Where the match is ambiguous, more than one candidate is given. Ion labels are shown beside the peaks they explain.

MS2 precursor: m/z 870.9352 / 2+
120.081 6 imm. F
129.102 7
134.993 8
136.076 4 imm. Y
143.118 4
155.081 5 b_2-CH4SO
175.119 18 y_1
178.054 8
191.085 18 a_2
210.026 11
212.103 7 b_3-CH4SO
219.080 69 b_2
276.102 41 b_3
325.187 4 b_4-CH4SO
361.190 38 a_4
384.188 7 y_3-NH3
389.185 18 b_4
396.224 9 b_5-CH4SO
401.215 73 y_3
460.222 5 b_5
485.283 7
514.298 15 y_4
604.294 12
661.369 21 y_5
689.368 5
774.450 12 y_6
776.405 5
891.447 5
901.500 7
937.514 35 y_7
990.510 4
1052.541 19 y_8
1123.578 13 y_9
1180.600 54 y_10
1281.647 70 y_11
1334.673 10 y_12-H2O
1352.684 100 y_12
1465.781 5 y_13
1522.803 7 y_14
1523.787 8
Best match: M[Oxidation]AGIATGADYIFIPER
Confidence in the match: 0.99
Alternatives: n/a
PTMs: oxidation on M1 | Chemical formula: C78H121N19O24S | Calculated monoisotopic mass: 1739.8553 Da | Precursor error: +0.3 ppm | Bond coverage: 13 of 15 | From protein: ATP-dependent 6-phosphofructokinase subunit alpha (PFK1, P16861) | Location: 408-423 | Precursor neutral mass: 1739.856 Da | Order not shown by the fragments: M1-A2, P14-E15

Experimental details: The study's record names Chlamydomonas reinhardtii and Saccharomyces cerevisiae. Sample conditions: material: cell lysate; medium: full medium with 2% glucose; extract: GFP-Trap co-immunoprecipitation, on-bead tryptic digest. Digested with trypsin. The instrument used was Q Exactive HF. Fragment peaks have been charge-reduced to 1+ wherever their charge could be determined.